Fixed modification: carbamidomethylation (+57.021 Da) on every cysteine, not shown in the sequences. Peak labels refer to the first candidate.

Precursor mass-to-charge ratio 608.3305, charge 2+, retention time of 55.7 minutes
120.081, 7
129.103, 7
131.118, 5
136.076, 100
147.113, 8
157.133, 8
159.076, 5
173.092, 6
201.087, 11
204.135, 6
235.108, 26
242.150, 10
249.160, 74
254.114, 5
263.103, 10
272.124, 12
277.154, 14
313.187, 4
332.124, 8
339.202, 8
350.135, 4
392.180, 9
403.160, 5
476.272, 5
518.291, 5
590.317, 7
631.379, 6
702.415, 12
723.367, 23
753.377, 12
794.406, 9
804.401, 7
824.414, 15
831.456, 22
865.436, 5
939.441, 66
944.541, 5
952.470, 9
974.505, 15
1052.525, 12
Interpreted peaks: 831.456: y(8); 272.124: b(3); 702.415: y(7); 1052.525: b(11)-NH3; 201.087: b(2); 794.406: b(8)-H2O; 147.113: y(1); 129.103: y(1)-H2O; 631.379: y(6); 173.092: a(2); 204.135: y(2); 518.291: y(5); 944.541: y(9); 254.114: b(3)-H2O
Suggested sequence: EAAIEAINTVGK
Assignment confidence: firm
Modifications: none; Elemental formula: C52H90N14O19; Mass error: -3.5 ppm; Backbone bonds with an ion: 8 of 11; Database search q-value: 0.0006; Protein match: Aminotransferase class I/classII large domain-containing protein (AXG93_3253s1180, A0A176WRZ8); Residues: 136-147; Protein's organism: Marchantia polymorpha; Neutral mass: 1214.646 Da
Probably co-isolated: YLDAYNSLEK [z=2] - 277.154: b(2); 392.180: b(3); 476.272: y(4); 590.317: y(5); 753.377: y(6); 824.414: y(7); 939.441: y(8)

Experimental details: Sample: Marchantia polymorpha. Thalli with rhizoids ground, urea/DTT extraction, chloroform-methanol precipitation, trypsin digest; pooled library SCX StageTip fractionation; EASY-nLC 1200 C18 nanoLC, Q Exactive Plus, data-dependent Top15 HCD. Sample details: run type: fraction series; material: thallus with rhizoids; pooled conditions: Tak-1, Tak-2, Mpfer-1, Mpmri-1; extract: strong cation exchange fractionation; fraction: SCX fraction 5. Proteins were proteolysed with trypsin. For these measurements the instrument was Q Exactive Plus and fragmentation was done by HCD.